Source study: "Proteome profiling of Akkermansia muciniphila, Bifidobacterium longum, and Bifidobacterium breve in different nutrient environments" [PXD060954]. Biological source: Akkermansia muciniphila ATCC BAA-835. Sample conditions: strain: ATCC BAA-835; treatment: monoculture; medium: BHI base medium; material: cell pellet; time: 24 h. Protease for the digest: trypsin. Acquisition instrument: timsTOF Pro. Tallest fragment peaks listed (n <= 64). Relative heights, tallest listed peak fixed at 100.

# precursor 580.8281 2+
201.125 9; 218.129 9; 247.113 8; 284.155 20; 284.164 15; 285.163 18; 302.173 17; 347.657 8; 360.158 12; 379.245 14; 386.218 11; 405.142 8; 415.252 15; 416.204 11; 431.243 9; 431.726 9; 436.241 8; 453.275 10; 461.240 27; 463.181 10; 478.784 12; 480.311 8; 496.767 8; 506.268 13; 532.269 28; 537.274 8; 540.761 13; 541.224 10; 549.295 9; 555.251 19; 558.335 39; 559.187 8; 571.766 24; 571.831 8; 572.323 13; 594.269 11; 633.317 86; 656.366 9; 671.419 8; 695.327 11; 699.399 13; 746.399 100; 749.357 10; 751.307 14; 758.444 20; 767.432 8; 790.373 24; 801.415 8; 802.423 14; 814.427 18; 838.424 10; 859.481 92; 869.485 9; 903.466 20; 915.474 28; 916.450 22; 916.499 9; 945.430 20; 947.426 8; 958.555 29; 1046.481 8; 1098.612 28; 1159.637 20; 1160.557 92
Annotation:
| m/z | ion |
|---|---|
| 461.24 | y4 |
| 532.27 | y5 |
| 633.32 | y6 |
| 746.40 | y7 |
| 859.48 | y8 |
| 958.56 | y9 |
| 302.17 | b3 |
| 415.25 | b4 |
| 284.16 | b3-H2O |
| 571.83 | precursor-H2O++ |
| 572.32 | precursor-NH3++ |
Sequence: TTVILTAAENK
Confidence: 0.99
Could also be: nothing close
PTMs: none
Share of listed intensity explained: 35%
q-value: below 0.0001
Protein: chitinase (Amuc_2164, B2UPU3)
Position in protein: 1063-1073
Species: Akkermansia muciniphila
Residues whose order the peaks leave open: A8-K11